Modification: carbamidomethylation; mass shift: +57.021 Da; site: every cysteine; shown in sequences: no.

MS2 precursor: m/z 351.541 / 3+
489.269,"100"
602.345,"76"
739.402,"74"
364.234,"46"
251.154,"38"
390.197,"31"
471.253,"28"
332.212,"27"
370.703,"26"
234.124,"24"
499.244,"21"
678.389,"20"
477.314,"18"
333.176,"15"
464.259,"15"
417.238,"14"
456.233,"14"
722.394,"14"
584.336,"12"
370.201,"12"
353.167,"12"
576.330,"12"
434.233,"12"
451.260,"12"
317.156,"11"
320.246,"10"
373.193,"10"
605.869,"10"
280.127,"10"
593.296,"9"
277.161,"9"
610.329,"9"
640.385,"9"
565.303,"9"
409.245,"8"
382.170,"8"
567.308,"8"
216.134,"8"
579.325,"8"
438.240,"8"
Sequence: SIIHLVGGEK
Posterior probability: 99%
Lower-ranked matches: -
PTMs: none; Formula: C47H81N13O14; Monoisotopic mass: 1051.6026 Da; Matched intensity: 56%; Bond coverage: 5 of 9; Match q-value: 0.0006
Ion assignments: [(332.212, "b6^2"), (333.176, "y3"), (364.234, "int(IIH)"), (390.197, "y4"), (451.260, "b4"), (471.253, "y5-18"), (477.314, "int(IIHL)"), (489.269, "y5"), (584.336, "y6-18"), (602.345, "y6"), (722.394, "y7-17"), (739.402, "y7")]

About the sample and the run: Digestion protease: trypsin. Run on timsTOF Pro.